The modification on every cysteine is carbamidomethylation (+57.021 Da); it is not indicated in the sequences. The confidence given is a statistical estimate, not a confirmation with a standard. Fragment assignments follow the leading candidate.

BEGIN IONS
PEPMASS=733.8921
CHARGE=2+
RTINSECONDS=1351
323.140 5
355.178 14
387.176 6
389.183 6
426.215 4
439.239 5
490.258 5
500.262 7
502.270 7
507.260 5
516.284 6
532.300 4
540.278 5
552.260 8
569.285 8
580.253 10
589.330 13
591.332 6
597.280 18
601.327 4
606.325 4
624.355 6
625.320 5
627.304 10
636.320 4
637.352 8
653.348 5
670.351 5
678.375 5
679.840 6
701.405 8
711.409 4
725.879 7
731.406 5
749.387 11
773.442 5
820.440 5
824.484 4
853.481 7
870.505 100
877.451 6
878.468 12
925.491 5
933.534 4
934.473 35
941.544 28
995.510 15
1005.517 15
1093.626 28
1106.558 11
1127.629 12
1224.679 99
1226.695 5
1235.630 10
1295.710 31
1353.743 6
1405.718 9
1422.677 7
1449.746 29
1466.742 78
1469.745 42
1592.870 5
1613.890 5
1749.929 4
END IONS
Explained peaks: 589.330 = y6+, 773.442 = y8+, 870.505 = y9+, 941.544 = y10+, 1127.629 = y11+, 1224.679 = y12+, 1295.710 = y13+, 597.280 = b6+, 878.468 = b9+, 853.481 = y9-NH3+, 323.140 = b4-NH3+, 580.253 = b6-NH3+, 569.285 = a6+, 355.178 = internal APW, 426.215 = internal APWA
Peptide candidates:
* GNAPWAPALGLANSK (99%)
PTMs: none
Formula: C66H103N19O19
Monoisotopic mass: 1465.7678 Da
Error: +1.3 ppm
Backbone bonds with an ion: 7 of 14
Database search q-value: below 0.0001
Observed mass: 1465.770 Da
Order not shown by the fragments: G1-N2, A8-L9, G10-K15
Probably co-isolated: LTFTAGGAIEFGQR (2+, m/z 734.38): 877.451 = y8+, 934.473 = y9+, 1005.517 = y10+, 1106.558 = y11+

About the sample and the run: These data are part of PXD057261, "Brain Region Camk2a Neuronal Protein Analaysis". The sample was taken from Mus musculus. Brain tissue sonicated in urea/SDS lysis buffer, lipid and nucleic acid removal, pre-clearing, enrichment of azide-labelled proteins on DBCO agarose beads, digestion, desalting; nanoElute C18 25 cm, 32 min gradient, timsTOF Pro DDA-PASEF. The sample: extract: BONCAT-labelled protein enrichment (DBCO beads). Proteolysis was carried out with trypsin. Which instrument? timsTOF Pro.